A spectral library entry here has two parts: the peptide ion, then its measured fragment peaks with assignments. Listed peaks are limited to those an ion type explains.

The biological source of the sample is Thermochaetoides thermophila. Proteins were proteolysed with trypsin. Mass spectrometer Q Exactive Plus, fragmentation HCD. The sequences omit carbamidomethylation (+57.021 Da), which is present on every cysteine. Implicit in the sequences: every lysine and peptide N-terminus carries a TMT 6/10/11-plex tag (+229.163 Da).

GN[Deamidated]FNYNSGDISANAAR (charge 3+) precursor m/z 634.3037
120.081	7	Imm-F
136.075	55	Imm-Y
175.119	13	y1
202.082	5	internal NS
230.170	9	intact tag
260.087	6	internal SGD
278.113	6	internal NY
287.191	4	b1
316.149	8	internal DIS
317.191	5	y3
402.217	51	b2
431.235	11	y4
502.272	25	y5
549.286	38	b3
589.304	98	y6
663.329	100	b4
702.388	40	y7
798.397	16	a5
817.416	19	y8
826.392	32	b5
874.435	37	y9
940.434	12	b6
961.468	33	y10
1058.489	6	y11-NH3
1075.510	12	y11
1182.488	12	b9-NH3
1199.515	16	b9
Certainty: 0.99

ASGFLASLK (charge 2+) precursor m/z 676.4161
120.080	14	Imm-F
230.169	100	intact tag
273.211	13	a1
301.206	31	b1
376.274	66	y1
388.239	13	b2
445.259	12	b3
489.359	18	y2
564.333	12	a4
576.391	31	y3
592.328	29	b4
647.428	38	y4
667.414	21	p-H2O 2+
705.413	30	b5
760.513	24	y5
776.449	37	b6
863.479	33	b7
907.585	12	y6
964.601	19	y7
976.567	14	b8
1051.632	38	y8
Certainty: 0.99